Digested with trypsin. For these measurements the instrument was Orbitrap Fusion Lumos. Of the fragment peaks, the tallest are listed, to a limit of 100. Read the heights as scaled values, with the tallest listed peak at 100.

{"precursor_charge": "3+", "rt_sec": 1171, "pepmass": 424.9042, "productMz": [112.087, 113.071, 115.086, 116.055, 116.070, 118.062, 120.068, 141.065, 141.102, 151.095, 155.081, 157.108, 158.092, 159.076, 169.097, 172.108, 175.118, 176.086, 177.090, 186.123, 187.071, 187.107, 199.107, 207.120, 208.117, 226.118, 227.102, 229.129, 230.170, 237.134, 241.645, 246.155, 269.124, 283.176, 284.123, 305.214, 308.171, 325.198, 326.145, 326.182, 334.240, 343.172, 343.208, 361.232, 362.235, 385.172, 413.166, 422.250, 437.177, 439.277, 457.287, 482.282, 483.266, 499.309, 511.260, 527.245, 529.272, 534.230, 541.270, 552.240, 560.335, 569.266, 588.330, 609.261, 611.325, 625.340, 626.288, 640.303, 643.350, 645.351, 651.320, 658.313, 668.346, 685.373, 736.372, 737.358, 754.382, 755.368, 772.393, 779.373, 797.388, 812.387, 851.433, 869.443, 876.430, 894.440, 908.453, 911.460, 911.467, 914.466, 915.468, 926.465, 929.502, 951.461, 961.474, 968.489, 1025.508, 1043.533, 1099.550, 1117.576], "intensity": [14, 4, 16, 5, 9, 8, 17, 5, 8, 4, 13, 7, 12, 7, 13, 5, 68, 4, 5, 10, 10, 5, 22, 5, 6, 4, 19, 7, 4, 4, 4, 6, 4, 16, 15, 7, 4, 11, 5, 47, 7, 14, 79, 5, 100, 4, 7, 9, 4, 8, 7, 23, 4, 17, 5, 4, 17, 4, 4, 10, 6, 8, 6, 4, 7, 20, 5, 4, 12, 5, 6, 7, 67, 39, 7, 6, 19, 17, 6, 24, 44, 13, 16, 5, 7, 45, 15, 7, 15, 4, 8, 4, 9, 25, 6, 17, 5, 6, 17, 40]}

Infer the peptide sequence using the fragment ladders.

The 3+ precursor ion, m/z 424.9042, has neutral mass 1271.691 Da.

y ions: C-terminus first, starting mass water plus a proton (19.018):
y1 175.118: +156.100 = R
y2 246.155: +71.037 = A
y3 343.208: +97.053 = P
y4 499.309: +156.101 = R
y 685.373: +186.064 = possibly W, or A + D, or E + G (order not shown)
y 911.467: +226.094 = possibly E + P (order not shown)
The gap from the last y ion to the whole peptide (MH+) is 361.23, which corresponds to G with the terminal +304.21

b series, N-terminal end first, starting from the mass of a proton (1.007):
b1 362.235: +361.228 = G with the terminal +304.21
b3 588.330: +226.095 = possibly E + P (order not shown)
b4 645.351: +57.021 = G

Given the precursor mass, the b ion at 645.351 and the y ion at 499.309 break bonds that are 129.05 apart: E

So far the sequence reads [+304.2071]-G[226.095]GERPAR, with masses in place of the unread parts.

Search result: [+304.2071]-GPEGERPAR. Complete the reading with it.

PE accounts for the 226.095 gap (calc. 226.095).
Peptide mass: 1271.691 Da (calculated).

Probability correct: 0.99
What each peak is:
y1+: 175.118
y2+: 246.155
y3+: 343.208
y3++: 172.108
y4+: 499.309
y6+: 685.373
y8+: 911.467
b1+: 362.235
b3+: 588.330
b4+: 645.351
y1-H2O+: 157.108
y1-NH3+: 158.092
y2-NH3+: 229.129
y3-H2O+: 325.198
y3-NH3+: 326.182
y4-NH3+: 482.282
y4-NH3++: 241.645
y5-NH3+: 611.325
y6-NH3+: 668.346
y7-NH3+: 797.388
y8-NH3+: 894.440
a1+: 334.240
a3+: 560.335
internal PA-CO: 141.102
internal EG-CO: 159.076
internal PA: 169.097
internal EG: 187.071
internal PE-CO: 199.107
internal PE: 227.102
internal PEG: 284.123
internal GER: 343.172
internal PEGE: 413.166
internal PEGER: 569.266
imm. R-NH3: 112.087
cleaved tag: 305.214